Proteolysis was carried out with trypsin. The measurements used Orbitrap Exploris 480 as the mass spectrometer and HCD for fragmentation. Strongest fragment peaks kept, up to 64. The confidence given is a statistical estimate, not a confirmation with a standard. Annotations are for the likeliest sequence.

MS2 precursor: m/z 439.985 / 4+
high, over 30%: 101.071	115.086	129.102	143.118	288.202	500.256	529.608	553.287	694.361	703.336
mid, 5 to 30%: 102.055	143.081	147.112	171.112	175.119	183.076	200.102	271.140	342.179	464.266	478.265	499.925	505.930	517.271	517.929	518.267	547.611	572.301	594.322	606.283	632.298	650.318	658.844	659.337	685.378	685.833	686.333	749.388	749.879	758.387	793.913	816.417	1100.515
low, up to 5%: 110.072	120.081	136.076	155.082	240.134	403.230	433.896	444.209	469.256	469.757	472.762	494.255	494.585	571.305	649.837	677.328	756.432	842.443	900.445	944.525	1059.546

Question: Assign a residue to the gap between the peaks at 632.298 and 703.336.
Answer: That is a gap of 71.038, so it matches alanine (A) (residue mass 71.037).

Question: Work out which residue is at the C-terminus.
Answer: Residue: arginine (R).

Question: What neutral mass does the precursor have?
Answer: Mass (neutral) 1755.911 Da, computed as (m/z − 1.00728) × 4.

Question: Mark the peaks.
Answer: y1 at 175.119, y2 at 288.202, y3 at 403.230, y4 at 517.271, y5 at 632.298, y6 at 703.336, y7 at 816.417, y8(2+) at 472.762, y9 at 1059.546, y10(2+) at 594.322, y11(2+) at 658.844, y12(2+) at 694.361, y13(2+) at 758.387, y13(3+) at 505.930, y14(2+) at 793.913, y14(3+) at 529.608, y15(3+) at 553.287, b2 at 171.112, y11-H2O(2+) at 649.837, y13-H2O(2+) at 749.388, y13-NH3(2+) at 749.879, a2 at 143.118, int. AA-CO at 115.086, int. AA at 143.081, int. AQ at 200.102, int. AAQ at 271.140, int. AAQA at 342.179, int. AEKD at 444.209, immonium Q at 101.071, immonium E at 102.055

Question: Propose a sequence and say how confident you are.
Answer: VAAQAEKDKLADNDIR
Certainty: 0.99

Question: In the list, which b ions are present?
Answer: b2.

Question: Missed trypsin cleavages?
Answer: Count: 2. Location: after K7 and K9.

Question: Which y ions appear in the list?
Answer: y1, y2, y3, y4, y5, y6, y7, y8, y9, y10, y11, y12, y13, y14 and y15.